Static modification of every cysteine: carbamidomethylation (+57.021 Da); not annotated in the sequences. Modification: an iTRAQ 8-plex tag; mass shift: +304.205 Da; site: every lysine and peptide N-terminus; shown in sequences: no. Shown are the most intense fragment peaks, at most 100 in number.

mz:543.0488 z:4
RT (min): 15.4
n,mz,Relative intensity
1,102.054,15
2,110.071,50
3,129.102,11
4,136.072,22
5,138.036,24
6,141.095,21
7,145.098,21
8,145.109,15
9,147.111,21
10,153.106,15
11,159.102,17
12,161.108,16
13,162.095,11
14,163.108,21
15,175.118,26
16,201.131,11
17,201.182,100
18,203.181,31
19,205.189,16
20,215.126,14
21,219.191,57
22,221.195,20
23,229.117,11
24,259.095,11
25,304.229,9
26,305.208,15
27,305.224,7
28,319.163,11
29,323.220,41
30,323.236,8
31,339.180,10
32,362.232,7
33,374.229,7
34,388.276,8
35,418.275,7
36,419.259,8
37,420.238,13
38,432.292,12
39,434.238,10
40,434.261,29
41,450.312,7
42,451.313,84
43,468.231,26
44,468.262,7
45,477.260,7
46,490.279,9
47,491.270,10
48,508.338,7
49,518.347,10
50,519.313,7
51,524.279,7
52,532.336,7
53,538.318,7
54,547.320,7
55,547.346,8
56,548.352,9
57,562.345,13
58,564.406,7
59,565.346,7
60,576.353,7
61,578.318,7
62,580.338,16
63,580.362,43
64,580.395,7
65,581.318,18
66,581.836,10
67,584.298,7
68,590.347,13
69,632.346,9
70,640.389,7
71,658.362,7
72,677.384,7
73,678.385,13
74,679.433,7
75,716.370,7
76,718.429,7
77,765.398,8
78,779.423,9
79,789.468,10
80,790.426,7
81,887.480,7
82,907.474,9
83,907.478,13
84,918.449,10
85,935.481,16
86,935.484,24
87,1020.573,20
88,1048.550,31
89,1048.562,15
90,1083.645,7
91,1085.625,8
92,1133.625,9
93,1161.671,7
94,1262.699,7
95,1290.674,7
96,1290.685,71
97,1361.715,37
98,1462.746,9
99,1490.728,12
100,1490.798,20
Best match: SEREEILEAEVEK
ID confidence: near certain, 99%
Modifications: only the fixed ones | Formula: C79[13C]14H157N23[15N]2O33 | Theoretical neutral mass: 2168.1786 Da | Explained intensity: 24% | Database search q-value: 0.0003 | Source protein: non-specific serine/threonine protein kinase (Ahy_A07g036011, A0A445CF07) | Position in protein: 473-485 | Taxon: Arachis hypogaea | Measured neutral mass: 2168.166 Da | Order not shown by the fragments: S1-R3
Peak assignments: 451.313 -> y1, 580.362 -> y2, 679.433 -> y3, 677.384 -> b3, 935.481 -> b5, 468.231 -> b5^2, 1048.562 -> b6, 581.318 -> b7^2, 1290.685 -> b8, 1361.715 -> b9, 562.345 -> y2-H2O, 918.449 -> b5-NH3, 907.478 -> a5, 102.054 -> imm E

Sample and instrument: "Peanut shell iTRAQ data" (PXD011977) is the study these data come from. Sample: Arachis hypogaea. Sample details: run type: fraction series; material: shell; extract: high-pH reversed-phase peptide fraction; itraq channels: mixed treatment conditions. Digestion enzyme: trypsin. Instrument for these spectra: TripleTOF 5600.